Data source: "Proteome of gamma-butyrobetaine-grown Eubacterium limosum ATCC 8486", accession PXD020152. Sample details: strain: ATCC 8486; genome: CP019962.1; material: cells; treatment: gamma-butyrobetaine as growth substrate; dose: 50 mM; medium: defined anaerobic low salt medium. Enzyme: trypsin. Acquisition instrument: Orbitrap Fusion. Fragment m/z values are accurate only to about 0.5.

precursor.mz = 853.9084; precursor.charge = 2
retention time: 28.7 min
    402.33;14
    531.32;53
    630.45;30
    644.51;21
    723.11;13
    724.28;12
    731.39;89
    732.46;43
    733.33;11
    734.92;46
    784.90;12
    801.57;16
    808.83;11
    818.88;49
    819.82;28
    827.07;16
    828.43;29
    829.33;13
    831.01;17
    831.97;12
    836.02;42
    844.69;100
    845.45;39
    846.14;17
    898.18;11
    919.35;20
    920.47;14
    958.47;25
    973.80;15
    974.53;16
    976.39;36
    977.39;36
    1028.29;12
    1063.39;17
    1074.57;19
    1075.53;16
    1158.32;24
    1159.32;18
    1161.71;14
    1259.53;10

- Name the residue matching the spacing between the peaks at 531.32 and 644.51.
  Observed difference: 113.19. Matching residue: leucine or isoleucine (L/I). Residue mass: 113.08.

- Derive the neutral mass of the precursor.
  Evaluating 2 × (m/z − 1.00728) gives 1705.802 Da.

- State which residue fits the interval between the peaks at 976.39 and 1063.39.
  The gap amounts to 87.00; the matching residue is serine (S) at residue mass 87.03.

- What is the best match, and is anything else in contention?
  AEESESTEISIENIR [high, 99%]

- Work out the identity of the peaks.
  844.69 -> p-H2O 2+ | 731.39 -> y6 | 531.32 -> y4 | 818.88 -> y14 2+ | 732.46 -> y6 iso1 | 976.39 -> b9 | 958.47 -> b9-H2O | 644.51 -> y5 | 1074.57 -> y9 | 1063.39 -> b10 | 1075.53 -> y9 iso1 | 402.33 -> y3 | 1161.71 -> y10

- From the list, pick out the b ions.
  b9 and b10.

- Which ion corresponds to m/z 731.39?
  The peak at m/z 731.39 is y6: the last 6 residues (SIENIR), charge 1+.

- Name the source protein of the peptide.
  Dna2/Cas4 domain-containing protein (B2M23_03905, A0AAC9W248), residues 45 to 59 (not unique: other genes encoding it, 2).

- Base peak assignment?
  The peak at m/z 844.69 is the ion p-H2O 2+, which here means the whole peptide after loss of water.